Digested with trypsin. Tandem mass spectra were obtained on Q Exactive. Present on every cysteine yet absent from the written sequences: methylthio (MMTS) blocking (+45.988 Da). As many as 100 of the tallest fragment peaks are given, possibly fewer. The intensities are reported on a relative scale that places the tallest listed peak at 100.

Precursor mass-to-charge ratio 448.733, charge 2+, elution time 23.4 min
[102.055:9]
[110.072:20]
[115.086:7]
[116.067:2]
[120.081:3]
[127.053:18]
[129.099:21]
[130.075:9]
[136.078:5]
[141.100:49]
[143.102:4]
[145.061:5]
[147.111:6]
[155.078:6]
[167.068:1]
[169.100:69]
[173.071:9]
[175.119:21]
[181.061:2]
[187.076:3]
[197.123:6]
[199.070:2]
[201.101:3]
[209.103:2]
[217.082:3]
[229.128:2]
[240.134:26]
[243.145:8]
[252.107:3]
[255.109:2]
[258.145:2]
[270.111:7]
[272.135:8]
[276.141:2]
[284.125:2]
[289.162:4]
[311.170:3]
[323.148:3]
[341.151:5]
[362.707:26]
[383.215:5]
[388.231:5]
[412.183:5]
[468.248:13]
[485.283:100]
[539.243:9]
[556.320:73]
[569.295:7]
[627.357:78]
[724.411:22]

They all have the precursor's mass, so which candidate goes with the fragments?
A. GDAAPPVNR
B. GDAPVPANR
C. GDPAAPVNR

Candidate C.

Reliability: 99%
Peak identities:
  485.283 y4
  627.357 y6
  556.320 y5
  362.707 y7^2+
  240.134 internal-PAA
  724.411 y7
  175.119 y1
  272.135 y2-NH3
  243.145 y4^2+
  270.111 b3
  145.061 a2
  388.231 y3
  412.183 b5
  289.162 y2
  311.170 internal-PVN
  284.125 internal-DPA